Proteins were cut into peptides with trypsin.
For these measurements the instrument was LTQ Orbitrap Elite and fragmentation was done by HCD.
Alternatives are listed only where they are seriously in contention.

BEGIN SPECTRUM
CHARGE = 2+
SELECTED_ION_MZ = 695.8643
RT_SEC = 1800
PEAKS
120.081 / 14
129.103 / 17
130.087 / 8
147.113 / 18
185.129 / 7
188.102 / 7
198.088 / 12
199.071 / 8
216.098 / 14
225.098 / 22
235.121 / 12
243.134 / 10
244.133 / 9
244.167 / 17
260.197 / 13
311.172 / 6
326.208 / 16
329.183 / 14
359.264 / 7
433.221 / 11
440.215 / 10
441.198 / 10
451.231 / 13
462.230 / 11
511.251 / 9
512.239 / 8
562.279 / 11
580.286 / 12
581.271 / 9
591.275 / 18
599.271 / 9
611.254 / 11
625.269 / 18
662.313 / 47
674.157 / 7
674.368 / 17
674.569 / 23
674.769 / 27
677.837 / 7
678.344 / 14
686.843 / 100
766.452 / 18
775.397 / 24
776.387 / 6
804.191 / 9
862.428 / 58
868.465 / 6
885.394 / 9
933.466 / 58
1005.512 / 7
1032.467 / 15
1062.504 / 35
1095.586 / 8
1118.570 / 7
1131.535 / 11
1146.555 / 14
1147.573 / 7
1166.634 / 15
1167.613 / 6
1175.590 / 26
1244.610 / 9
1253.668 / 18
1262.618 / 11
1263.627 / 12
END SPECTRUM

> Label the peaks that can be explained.
Imm-F (120.081), y1-H2O (129.103), y1-NH3 (130.087), y1 (147.113), b2 (225.098), y2 (260.197), y3 (359.264), b6 (625.269), precursor-H2O++ (686.843), y6 (766.452), b8 (885.394), b9 (1032.467), y9 (1095.586), b10 (1131.535), y10 (1166.634), b11 (1244.610), y11 (1253.668)

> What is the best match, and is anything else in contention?
HSASNQPYFVLK (good)

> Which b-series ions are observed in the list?
b2, b6, b8, b9, b10 and b11.

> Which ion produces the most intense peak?
The signal at m/z 686.843 corresponds to precursor-H2O++, namely the whole peptide after loss of water.

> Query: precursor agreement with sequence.
Expected m/z 695.8593; deviation +7.1 ppm.

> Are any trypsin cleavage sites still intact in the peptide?
It has none.